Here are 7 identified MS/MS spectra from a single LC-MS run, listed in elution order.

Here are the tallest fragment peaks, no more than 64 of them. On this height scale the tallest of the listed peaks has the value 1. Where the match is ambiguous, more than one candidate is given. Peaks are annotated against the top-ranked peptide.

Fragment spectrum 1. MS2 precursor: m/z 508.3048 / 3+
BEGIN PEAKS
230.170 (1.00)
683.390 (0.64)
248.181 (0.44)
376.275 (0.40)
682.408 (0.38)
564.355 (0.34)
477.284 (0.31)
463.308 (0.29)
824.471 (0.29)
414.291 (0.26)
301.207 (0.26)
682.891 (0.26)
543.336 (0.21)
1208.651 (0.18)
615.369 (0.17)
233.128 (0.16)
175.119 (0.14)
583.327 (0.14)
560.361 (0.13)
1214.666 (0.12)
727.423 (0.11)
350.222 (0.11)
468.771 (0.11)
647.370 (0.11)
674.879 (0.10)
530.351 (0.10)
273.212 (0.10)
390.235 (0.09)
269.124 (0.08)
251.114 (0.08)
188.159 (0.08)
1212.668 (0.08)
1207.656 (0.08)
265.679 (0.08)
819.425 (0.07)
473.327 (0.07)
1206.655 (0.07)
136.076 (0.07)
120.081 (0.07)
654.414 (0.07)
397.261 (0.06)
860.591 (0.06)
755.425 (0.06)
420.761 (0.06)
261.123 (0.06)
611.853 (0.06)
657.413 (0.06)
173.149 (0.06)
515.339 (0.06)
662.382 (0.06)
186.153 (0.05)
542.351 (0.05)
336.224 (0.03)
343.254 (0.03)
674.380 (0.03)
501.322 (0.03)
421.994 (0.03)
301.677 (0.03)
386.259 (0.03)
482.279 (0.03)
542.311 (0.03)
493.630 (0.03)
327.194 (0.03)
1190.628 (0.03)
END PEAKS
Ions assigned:
mz,ion
136.08,immonium Y
230.17,tag ion
273.21,a1
301.21,b1
350.22,b4++
376.28,y1
390.24,b5-NH3++
414.29,b2
463.31,y2
482.28,y6-NH3++
515.34,a3
543.34,b3
564.36,y3
611.85,y8++
682.41,b4-NH3
727.42,y4
824.47,y5
Candidate peptides:
  [TMT6plex]-ALERPYTSK[TMT6plex] (99%)
Precursor error: +0.3 ppm
Organism: Homo sapiens
Neutral mass: 1521.893 Da

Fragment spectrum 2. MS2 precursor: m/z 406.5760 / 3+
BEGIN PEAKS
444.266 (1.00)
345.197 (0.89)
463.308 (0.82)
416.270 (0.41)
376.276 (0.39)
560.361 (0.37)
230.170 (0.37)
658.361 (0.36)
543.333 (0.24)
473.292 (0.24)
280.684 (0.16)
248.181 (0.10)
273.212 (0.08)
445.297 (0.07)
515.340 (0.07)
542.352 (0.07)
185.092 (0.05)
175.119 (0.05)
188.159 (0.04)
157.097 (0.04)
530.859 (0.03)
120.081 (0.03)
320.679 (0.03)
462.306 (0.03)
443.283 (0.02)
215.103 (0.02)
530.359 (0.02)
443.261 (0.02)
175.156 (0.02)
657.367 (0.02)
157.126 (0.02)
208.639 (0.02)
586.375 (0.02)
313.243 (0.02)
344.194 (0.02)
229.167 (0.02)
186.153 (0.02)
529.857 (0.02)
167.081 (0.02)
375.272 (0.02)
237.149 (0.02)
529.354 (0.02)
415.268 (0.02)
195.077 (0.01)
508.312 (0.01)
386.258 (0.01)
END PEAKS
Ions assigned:
mz,ion
157.10,internal PS-CO
167.08,internal PS-H2O
185.09,internal PS
215.10,internal VD
230.17,tag ion
280.68,y3++
345.20,b1
376.28,y1
416.27,a2
444.27,b2
445.30,y2-H2O
463.31,y2
515.34,a3
542.35,y3-H2O
543.33,b3
560.36,y3
658.36,b4
Candidate peptides:
  [TMT6plex]-DVVDPSK[TMT6plex] (99%)
Precursor error: -0.6 ppm
Organism: Homo sapiens
Neutral mass: 1216.706 Da

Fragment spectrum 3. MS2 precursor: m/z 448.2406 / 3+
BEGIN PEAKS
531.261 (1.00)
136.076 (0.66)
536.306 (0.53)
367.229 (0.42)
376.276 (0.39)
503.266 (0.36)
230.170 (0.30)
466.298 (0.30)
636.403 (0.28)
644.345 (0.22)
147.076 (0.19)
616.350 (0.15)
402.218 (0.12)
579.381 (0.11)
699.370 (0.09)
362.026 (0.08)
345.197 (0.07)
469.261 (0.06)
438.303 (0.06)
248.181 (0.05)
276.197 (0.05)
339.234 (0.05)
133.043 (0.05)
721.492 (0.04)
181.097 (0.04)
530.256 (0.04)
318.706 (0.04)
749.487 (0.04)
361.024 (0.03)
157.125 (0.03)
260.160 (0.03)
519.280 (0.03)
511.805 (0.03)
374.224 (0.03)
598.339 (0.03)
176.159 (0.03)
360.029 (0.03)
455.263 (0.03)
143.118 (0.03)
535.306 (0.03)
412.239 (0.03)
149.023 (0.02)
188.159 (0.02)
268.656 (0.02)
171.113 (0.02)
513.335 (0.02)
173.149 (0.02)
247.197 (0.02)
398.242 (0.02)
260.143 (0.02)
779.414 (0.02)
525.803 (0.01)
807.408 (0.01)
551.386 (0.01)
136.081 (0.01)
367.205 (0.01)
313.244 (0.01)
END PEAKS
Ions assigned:
mz,ion
133.04,immonium C(cam)
136.08,immonium Y
230.17,tag ion
260.14,y2-NH3++
268.66,y2++
345.20,b1
374.22,a2
376.28,y1
402.22,b2
503.27,a3
519.28,y2-NH3
531.26,b3
536.31,y2
616.35,a4
644.35,b4
699.37,y3
779.41,a5
807.41,b5
Candidate peptides:
  [TMT6plex]-DGEIYC[Carbamidomethyl]K[TMT6plex] (85%)
  [TMT6plex]-DGELYC[Carbamidomethyl]K[TMT6plex] (10%)
Precursor error: -0.3 ppm
Neutral mass: 1341.700 Da

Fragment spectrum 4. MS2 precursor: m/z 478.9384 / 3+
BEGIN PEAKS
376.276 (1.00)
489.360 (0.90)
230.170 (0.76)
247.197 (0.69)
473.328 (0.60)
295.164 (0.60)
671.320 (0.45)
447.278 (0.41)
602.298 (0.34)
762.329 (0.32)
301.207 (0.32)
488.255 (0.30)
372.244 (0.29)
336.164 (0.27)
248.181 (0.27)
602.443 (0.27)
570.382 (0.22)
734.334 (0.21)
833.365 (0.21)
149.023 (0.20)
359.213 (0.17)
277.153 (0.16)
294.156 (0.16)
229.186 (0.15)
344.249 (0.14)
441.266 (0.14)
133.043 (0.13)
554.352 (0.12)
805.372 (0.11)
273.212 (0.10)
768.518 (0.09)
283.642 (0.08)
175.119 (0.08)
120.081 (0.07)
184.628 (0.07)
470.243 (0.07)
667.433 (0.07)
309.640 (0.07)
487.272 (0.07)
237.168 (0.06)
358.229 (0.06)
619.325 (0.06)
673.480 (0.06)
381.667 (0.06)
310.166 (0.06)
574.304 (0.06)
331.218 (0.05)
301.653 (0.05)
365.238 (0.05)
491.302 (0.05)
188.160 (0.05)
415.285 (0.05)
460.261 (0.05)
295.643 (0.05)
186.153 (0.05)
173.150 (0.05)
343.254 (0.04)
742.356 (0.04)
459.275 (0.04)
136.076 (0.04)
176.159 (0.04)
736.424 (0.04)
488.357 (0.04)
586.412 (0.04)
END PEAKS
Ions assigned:
mz,ion
133.04,immonium C(cam)
230.17,tag ion
331.22,a1
359.21,b1
376.28,y1
460.26,a2
470.24,b2-H2O
488.26,b2
489.36,y2
574.30,a3
602.30,b3
602.44,y3
673.48,y4
734.33,a4
762.33,b4
805.37,a5
833.37,b5
Candidate peptides:
  [TMT6plex]-EENC[Carbamidomethyl]AILK[TMT6plex] (99%)
Precursor error: -1.4 ppm
Organism: Homo sapiens
Neutral mass: 1433.793 Da

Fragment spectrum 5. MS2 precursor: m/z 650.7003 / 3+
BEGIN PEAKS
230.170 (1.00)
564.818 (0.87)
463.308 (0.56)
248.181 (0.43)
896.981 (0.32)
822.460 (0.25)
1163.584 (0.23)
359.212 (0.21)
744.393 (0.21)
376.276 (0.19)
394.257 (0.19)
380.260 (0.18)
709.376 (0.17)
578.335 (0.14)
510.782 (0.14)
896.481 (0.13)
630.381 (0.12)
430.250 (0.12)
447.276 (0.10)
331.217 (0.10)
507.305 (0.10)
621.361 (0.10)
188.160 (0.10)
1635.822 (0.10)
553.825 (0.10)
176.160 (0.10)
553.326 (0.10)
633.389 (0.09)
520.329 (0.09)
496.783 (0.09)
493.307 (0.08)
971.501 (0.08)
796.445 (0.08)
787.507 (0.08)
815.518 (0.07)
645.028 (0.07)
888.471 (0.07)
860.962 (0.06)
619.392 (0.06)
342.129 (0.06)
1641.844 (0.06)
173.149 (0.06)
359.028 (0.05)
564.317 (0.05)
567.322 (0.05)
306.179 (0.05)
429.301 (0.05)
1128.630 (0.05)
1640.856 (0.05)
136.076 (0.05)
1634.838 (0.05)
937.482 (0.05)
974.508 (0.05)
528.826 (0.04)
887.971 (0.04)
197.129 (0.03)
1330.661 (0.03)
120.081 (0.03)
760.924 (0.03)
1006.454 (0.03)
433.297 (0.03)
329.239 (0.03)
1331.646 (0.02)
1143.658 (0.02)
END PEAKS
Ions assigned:
mz,ion
230.17,tag ion
331.22,a1
342.13,internal PED
359.21,b1
376.28,y1
394.26,b3++
429.30,internal AK[TMT6plex]
430.25,b2
463.31,y2
507.31,b5++
564.82,b6++
578.34,y3
621.36,b7++
645.03,prec-NH3+++
709.38,y4
744.39,b9++
760.92,y9++
787.51,b3
796.45,y10++
822.46,y5
937.48,y6
1128.63,b6
1163.58,y8
Candidate peptides:
  [TMT6plex]-EAK[TMT6plex]PEDLMDSK[TMT6plex] (95%)
Precursor error: +2.2 ppm
Organism: Homo sapiens
Neutral mass: 1949.079 Da

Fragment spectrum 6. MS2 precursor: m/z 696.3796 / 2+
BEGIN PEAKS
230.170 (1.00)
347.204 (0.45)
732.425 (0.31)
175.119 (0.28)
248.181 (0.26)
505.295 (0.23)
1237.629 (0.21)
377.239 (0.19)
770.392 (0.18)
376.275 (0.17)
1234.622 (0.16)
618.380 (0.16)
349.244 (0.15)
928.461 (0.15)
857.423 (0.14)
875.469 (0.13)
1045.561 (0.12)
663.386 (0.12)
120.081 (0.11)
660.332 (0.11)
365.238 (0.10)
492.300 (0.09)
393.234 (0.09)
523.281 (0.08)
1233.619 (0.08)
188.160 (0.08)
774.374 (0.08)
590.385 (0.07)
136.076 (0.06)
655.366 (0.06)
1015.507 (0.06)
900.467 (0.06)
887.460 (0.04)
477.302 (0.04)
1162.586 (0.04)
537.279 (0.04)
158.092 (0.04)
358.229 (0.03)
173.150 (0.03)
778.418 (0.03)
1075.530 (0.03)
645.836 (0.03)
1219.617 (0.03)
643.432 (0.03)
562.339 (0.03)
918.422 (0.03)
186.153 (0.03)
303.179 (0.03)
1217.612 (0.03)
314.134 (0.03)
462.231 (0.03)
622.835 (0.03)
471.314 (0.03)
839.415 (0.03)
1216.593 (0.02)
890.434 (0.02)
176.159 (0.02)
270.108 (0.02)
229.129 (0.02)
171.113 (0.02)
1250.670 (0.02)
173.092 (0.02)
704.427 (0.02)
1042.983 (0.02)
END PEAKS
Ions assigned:
mz,ion
120.08,immonium F
158.09,y1-NH3
175.12,y1
229.13,y2-NH3
230.17,tag ion
314.13,internal PTD
347.20,y3
349.24,a1
377.24,b1
462.23,y4
477.30,a2
505.30,b2
590.39,a3
618.38,b3
660.33,y6
704.43,a4
732.43,b4
774.37,y7
887.46,y8
1015.51,y9
Candidate peptides:
  [TMT6plex]-FQLNPTDTAR (99%)
Precursor error: +2.8 ppm
Organism: Homo sapiens
Neutral mass: 1390.745 Da

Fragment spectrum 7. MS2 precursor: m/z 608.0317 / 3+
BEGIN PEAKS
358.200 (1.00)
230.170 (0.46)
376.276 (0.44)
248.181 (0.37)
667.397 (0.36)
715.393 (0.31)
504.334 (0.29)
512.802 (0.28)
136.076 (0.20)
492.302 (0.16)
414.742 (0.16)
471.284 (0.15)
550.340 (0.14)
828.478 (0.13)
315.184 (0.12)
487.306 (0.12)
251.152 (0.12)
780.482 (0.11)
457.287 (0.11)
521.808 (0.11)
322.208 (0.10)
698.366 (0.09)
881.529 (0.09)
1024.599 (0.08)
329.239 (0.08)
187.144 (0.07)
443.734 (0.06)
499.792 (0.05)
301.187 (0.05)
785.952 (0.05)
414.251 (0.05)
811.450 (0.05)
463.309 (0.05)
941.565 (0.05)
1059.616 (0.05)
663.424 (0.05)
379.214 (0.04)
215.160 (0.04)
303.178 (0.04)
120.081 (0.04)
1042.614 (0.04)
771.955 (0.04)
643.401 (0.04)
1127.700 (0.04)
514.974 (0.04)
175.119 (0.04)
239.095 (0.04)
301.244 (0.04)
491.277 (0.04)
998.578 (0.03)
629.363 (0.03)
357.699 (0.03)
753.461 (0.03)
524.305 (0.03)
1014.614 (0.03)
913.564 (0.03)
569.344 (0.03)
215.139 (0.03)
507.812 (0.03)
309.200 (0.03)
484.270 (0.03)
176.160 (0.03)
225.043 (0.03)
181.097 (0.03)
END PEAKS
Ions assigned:
mz,ion
136.08,immonium Y
187.14,internal IT-CO
215.14,internal IT
230.17,tag ion
251.15,b2++
358.20,b4++
376.28,y1
414.74,b5++
471.28,b6++
484.27,b2-NH3
487.31,y2-NH3
504.33,y2
512.80,b7-H2O++
521.81,b7++
569.34,b8-H2O++
667.40,y3
698.37,b4-NH3
715.39,b4
780.48,y4
811.45,b5-NH3
828.48,b5
881.53,y5
913.56,a6
941.57,b6
1014.61,a7
1024.60,b7-H2O
1042.61,b7
Candidate peptides:
  [TMT6plex]-RDVDIITLYQK[TMT6plex] (99%)
Precursor error: -1.8 ppm
Organism: Homo sapiens
Neutral mass: 1821.073 Da

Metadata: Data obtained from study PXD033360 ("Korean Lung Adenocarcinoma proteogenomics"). Sample: Homo sapiens. Proteins were subjected to digestion with trypsin. Spectra from Q Exactive, fragmentation method HCD.